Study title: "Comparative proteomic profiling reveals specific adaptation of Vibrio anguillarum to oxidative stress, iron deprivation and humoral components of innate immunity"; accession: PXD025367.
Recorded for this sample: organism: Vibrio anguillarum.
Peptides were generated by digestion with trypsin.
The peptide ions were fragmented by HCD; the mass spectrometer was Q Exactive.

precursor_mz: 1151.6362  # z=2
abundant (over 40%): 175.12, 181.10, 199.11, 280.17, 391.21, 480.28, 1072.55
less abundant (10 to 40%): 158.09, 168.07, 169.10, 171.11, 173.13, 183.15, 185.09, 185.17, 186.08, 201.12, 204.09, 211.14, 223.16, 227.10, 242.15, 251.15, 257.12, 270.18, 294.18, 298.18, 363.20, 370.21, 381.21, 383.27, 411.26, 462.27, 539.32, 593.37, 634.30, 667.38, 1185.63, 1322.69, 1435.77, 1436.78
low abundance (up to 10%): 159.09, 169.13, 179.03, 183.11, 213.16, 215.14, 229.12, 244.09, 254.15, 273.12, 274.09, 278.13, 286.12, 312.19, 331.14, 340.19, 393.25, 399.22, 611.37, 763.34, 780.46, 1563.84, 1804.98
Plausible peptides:
* SLPTVLQQIHLPIVEQDICR	0.99
Modifications: none; Calculated monoisotopic mass: 2301.2515 Da; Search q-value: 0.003
Annotated peaks: 158.09 is y1-NH3, 171.11 is internal PT-CO, 173.13 is a2, 175.12 is y1, 181.10 is internal PT-H2O, 183.11 is b2-H2O, 183.15 is internal LP-CO, 185.17 is internal VL-CO, 199.11 is internal PT, 201.12 is b2, 211.14 is internal LP, 213.16 is internal VL, 223.16 is internal IH-CO, 229.12 is internal VE, 242.15 is internal LQ, 244.09 is internal QD, 251.15 is internal IH, 257.12 is internal QQ, 270.18 is a3, 278.13 is y2, 280.17 is b3-H2O, 294.18 is internal LPT-H2O, 298.18 is b3, 312.19 is internal LPT, 370.21 is internal LQQ, 381.21 is b4-H2O, 391.21 is y3, 399.22 is b4, 411.26 is internal LPTV, 480.28 is b5-H2O, 539.32 is internal PTVLQ, 593.37 is b6-H2O, 611.37 is b6, 634.30 is y5, 667.38 is internal PTVLQQ, 763.34 is y6, 1072.55 is y9, 1185.63 is y10, 1322.69 is y11, 1435.77 is y12, 1436.78 is y12 iso1, 1563.84 is y13, 1804.98 is y15